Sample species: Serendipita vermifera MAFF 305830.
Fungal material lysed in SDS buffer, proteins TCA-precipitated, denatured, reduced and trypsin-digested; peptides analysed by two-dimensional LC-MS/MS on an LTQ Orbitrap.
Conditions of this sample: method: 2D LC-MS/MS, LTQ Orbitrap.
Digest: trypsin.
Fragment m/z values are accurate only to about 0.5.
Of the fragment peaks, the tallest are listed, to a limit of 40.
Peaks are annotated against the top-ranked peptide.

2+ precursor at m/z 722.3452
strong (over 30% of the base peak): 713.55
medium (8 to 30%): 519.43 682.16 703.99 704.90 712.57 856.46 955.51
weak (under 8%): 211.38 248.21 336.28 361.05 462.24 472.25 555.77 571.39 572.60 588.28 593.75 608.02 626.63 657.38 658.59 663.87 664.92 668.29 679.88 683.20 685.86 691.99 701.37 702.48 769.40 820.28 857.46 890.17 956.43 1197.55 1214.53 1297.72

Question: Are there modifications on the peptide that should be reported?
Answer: Yes. Modification list: carbamidomethylation on C3.

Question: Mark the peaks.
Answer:
248.21 y2 +TK
462.24 y4 +DV
519.43 y5 +G
769.40 y7 +SY
856.46 y8 +S
955.51 y9 +V
1214.53 y11 +C[Carbamidomethyl]V
608.02 y11^2+
658.59 y12^2+ +T
588.28 b5
1197.55 y11-NH3
472.25 b4-NH3
571.39 b5-NH3
657.38 b6-H2O
713.55 prec-H2O^2+
857.46 y8 13C
956.43 y9 13C

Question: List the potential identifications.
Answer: QTC[Carbamidomethyl]VVSSYGDVTK [99%]

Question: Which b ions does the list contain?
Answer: b5.

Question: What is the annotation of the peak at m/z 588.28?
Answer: m/z 588.28 represents b5, namely the first 5 residues (QTCVV), charge 1+.

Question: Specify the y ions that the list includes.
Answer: y2, y4, y5, y7, y8, y9, y11 and y12.

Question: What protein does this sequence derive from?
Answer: galacturonan 1,4-alpha-galacturonidase (M408DRAFT_66885, A0A0C2XLR1), residues 26 to 38.